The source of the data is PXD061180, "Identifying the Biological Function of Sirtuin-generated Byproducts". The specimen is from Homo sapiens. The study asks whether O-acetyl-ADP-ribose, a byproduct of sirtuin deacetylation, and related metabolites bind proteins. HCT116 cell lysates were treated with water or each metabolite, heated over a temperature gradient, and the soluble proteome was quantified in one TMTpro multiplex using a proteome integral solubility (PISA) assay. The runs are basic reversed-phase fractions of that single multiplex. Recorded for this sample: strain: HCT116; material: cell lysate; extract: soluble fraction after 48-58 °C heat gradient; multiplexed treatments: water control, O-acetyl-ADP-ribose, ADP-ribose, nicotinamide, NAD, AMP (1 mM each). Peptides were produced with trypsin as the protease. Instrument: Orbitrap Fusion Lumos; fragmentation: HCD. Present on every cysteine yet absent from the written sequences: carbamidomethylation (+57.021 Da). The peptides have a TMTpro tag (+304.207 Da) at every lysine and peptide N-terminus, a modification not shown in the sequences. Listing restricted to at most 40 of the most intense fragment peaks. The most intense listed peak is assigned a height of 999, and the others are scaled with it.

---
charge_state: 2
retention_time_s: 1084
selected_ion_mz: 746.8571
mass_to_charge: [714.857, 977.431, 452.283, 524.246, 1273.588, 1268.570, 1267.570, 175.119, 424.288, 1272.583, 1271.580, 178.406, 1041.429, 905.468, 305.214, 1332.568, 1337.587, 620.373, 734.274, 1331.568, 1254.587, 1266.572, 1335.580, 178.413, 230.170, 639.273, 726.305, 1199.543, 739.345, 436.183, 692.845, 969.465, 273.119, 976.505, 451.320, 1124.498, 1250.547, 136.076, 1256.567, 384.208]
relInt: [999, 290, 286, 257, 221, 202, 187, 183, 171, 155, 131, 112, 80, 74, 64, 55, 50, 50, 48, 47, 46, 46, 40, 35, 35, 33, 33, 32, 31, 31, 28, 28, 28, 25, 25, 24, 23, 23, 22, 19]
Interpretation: FPAM(+15.99)SDAYDR [secure]
Mods: oxidation on M4; Error: +0.5 ppm; Explained intensity: 62%; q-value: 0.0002; Measured neutral mass: 1491.700 Da; Residues the ladder does not order: P2-A3, A7-D9
Peak identities: 714.857 precursor-CH4SO++, 977.431 y9-CH4SO, 452.283 b1, 524.246 y4, 175.119 y1, 424.288 a1, 1041.429 y9, 905.468 b6-CH4SO, 305.214 whole tag, 620.373 b3, 639.273 y5, 726.305 y6, 436.183 y3-NH3, 969.465 b6, 273.119 y2-NH3, 976.505 b7-CH4SO, 136.076 imm(Y)